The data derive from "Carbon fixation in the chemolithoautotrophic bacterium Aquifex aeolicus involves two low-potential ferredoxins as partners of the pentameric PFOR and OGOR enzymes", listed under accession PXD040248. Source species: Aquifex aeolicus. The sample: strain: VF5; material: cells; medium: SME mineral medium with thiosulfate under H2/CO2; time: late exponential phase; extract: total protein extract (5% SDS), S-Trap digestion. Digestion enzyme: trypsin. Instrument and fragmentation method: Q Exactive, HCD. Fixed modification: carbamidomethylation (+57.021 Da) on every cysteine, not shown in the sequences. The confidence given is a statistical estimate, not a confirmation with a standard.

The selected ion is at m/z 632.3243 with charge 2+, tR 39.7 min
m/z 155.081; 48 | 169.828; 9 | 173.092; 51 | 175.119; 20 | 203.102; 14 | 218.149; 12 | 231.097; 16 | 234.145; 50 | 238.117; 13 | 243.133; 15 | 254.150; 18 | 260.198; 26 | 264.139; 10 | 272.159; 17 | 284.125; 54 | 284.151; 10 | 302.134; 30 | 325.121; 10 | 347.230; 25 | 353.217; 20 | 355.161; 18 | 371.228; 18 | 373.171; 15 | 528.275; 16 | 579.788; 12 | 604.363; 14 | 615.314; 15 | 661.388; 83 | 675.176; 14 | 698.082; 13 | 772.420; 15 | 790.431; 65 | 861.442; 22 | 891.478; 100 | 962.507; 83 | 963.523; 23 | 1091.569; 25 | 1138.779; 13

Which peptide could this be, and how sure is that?
1. ATEATEGGTVISK (99%)

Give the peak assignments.
- 891.48: y9
- 962.51: y10
- 661.39: y7
- 790.43: y8
- 284.13: b3-H2O
- 173.09: b2
- 234.15: y2
- 155.08: b2-H2O
- 302.13: b3
- 347.23: y3
- 355.16: b4-H2O
- 371.23: internal-GTVI
- 231.10: internal-TE
- 373.17: b4
- 772.42: y8-H2O
- 203.10: internal-TE-CO
- 604.36: y6

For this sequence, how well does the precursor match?
Theory gives m/z 632.3250; the error is then -1.1 ppm.

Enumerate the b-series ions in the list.
b2, b3 and b4.